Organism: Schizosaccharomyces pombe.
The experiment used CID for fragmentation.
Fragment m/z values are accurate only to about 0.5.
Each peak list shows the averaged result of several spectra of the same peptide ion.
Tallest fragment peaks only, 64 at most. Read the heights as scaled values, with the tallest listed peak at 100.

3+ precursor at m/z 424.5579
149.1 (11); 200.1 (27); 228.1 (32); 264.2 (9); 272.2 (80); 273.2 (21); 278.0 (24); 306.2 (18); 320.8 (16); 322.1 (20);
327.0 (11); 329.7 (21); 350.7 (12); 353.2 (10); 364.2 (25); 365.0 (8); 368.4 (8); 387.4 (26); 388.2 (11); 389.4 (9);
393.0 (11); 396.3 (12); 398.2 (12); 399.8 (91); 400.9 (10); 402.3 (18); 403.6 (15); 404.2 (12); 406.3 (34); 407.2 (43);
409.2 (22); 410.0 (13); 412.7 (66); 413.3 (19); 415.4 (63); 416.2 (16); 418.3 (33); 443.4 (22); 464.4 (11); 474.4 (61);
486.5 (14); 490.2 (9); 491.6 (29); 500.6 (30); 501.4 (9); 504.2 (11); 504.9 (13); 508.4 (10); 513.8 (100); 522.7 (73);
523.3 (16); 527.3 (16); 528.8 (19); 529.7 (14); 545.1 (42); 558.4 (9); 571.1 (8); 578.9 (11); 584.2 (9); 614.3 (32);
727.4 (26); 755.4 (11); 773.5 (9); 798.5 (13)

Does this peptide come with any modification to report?
No reportable modification.

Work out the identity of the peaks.
200.1 is a2; 228.1 is b2; 272.2 is y2; 329.7 is y6++; 364.2 is b7++; 399.8 is b8++; 443.4 is b9++; 474.4 is y4; 500.6 is b10++; 522.7 is y10++; 527.3 is y5-H2O; 545.1 is y5; 614.3 is b6; 727.4 is b7; 798.5 is b8

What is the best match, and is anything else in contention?
* NLVDTALASDPR | 0.99

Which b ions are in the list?
b2, b6, b7, b8, b9 and b10.